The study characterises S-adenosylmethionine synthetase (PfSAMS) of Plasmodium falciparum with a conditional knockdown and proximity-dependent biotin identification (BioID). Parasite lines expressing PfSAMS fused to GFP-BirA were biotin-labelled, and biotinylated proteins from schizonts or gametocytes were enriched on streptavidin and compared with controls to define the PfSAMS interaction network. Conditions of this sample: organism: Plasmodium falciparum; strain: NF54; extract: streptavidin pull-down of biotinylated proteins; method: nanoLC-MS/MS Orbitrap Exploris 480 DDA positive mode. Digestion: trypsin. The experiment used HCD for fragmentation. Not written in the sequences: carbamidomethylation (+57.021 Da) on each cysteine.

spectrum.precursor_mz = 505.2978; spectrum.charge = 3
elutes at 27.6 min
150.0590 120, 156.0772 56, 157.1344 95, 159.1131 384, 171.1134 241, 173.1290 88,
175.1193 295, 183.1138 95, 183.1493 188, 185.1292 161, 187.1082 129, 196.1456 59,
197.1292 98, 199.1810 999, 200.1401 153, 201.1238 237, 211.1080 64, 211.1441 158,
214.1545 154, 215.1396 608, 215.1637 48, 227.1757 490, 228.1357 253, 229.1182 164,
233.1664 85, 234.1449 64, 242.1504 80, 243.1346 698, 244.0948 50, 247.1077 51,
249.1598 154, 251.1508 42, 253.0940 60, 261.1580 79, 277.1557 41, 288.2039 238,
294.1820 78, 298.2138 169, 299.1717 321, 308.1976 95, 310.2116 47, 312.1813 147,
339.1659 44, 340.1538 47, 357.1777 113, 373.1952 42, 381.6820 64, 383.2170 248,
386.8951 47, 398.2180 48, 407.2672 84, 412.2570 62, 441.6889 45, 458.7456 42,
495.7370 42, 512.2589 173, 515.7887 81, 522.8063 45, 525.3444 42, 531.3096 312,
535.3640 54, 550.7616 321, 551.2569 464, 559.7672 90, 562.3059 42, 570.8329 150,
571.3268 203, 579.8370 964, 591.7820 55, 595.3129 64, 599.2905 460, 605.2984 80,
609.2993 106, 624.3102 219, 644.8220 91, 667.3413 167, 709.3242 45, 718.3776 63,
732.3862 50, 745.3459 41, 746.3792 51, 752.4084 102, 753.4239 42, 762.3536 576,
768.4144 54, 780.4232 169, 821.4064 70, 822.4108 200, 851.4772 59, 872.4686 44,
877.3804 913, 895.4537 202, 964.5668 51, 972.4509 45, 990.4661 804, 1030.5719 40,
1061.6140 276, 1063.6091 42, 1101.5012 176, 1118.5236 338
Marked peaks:
a2	215.1396
b2	243.1346
internal-IPP	308.1976
internal-PLV	310.2116
y10^3	386.8951
y3	398.2180
internal-PPLV	407.2672
y9^2	531.3096
internal-PPLVK	535.3640
y10-H2O^2	570.8329
y10-NH3^2	571.3268
y10^2	579.8370
y5	624.3102
y6	752.4084
y7	851.4772
y8	964.5668
y9	1061.6140
Proposed peptides:
1) IEIPPLVKPENHK [0.99]
Molecular formula: C70H116N18O19
Intensity explained: 23%
Cleavages seen: 8 of 12
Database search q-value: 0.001
Order not shown by the fragments: I1-E2, P9-E10, N11-K13
Another precursor seems to contribute: ILAVQLDYSEAHR, charge 3, m/z 505.61; its peaks: y1 175.1193, b2 227.1757, b3 298.2138, y2 312.1813, y3 383.2170, y4 512.2589, b5 525.3444, y5 599.2905, y6 762.3536, y7 877.3804, y8 990.4661, y9 1118.5236